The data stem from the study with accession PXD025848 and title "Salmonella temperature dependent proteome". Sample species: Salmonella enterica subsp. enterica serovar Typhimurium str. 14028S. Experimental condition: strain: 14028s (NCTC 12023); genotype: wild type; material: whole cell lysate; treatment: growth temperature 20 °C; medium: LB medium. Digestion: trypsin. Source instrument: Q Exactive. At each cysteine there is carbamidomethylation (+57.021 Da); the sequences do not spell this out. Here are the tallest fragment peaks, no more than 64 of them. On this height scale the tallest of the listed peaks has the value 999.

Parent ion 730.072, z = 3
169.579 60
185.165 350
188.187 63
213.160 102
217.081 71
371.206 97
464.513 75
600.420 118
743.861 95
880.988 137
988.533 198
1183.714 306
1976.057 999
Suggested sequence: VLSESDFQVNQLLDILRAK - uncertain, 60%
Precursor neutral mass: 2187.194 Da
Explained peaks: 1976.057 (y17), 185.165 (a2), 1183.714 (y10), 988.533 (y17²⁺), 600.420 (y5), 213.160 (b2), 217.081 (internal-SE)